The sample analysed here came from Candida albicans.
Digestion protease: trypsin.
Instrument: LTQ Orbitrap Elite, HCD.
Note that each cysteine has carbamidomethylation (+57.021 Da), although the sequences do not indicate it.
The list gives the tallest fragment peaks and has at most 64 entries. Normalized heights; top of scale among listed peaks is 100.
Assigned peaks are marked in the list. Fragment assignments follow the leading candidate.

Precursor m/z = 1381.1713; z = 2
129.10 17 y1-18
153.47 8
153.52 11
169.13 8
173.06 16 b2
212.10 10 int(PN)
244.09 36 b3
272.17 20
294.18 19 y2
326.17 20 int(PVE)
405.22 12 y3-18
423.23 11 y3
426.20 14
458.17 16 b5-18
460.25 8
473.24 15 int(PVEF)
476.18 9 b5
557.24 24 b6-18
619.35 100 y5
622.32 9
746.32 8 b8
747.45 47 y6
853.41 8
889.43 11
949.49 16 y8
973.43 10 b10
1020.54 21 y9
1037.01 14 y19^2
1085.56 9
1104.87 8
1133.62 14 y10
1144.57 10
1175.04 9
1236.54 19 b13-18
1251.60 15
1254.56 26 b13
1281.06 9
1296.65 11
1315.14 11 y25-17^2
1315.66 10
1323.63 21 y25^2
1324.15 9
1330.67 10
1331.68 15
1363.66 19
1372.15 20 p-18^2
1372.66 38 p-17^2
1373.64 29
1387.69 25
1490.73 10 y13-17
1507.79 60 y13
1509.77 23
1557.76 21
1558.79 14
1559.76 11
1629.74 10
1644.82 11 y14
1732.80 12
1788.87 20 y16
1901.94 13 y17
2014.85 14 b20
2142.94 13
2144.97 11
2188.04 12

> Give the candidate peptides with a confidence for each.
DGAMTVNGNLGSHPNYLASDKPVEFK, 0.99

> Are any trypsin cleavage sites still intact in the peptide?
It has none.

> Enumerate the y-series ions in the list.
y2, y3, y5, y6, y8, y9, y10, y13, y14, y16, y17, y19 and y25.